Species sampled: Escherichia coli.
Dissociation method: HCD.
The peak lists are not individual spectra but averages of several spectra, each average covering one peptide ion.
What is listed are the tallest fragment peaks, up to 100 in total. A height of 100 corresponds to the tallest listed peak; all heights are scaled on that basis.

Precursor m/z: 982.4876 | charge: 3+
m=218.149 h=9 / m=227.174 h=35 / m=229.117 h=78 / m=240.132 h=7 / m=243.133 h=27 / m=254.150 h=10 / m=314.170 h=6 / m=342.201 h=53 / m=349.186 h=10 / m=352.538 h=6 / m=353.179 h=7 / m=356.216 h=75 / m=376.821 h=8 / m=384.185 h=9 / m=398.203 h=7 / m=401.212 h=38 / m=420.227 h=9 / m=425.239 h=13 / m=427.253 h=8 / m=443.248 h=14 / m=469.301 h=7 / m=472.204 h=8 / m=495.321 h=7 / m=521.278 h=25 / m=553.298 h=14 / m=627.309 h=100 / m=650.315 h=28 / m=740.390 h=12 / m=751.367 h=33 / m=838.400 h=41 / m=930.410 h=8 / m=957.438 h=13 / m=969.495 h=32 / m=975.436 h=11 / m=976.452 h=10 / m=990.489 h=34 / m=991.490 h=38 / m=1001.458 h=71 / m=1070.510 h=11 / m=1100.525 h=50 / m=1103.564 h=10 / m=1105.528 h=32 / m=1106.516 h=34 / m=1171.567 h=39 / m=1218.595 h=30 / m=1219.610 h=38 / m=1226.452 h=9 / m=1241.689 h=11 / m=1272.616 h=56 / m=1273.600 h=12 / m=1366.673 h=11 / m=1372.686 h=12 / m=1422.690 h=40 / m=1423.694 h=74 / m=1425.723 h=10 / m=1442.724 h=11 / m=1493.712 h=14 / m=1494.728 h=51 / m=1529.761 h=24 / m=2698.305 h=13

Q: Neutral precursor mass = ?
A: First m/z − 1.00728, then × 3: 2944.441 Da.

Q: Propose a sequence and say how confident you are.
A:
1. DLLTQCEATIASAVSAVTAVYSTETAMAK - secure

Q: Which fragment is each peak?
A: 218.149 [y2], 227.174 [LL internal], 229.117 [b2], 342.201 [b3], 349.186 [y3], 420.227 [y4], 425.239 [b4-H2O], 443.248 [b4], 521.278 [y5], 553.298 [b5-H2O], 650.315 [y6], 751.367 [y7], 838.400 [y8], 957.438 [b9-H2O], 975.436 [b9], 976.452 [b9 13C], 1001.458 [y9], 1070.510 [b10-H2O], 1100.525 [y10], 1171.567 [y11], 1272.616 [y12], 1273.600 [y12 13C], 1425.723 [y14-NH3], 1442.724 [y14], 1529.761 [y15]

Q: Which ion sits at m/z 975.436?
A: The signal at m/z 975.436 is annotated b9: the first 9 residues (DLLTQCEAT), charge 1+.

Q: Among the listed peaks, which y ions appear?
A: y2, y3, y4, y5, y6, y7, y8, y9, y10, y11, y12, y14 and y15.

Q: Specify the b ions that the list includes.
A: b2, b3, b4 and b9.

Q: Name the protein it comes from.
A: Inorganic triphosphatase (ygiF, P30871), residues 282 to 310.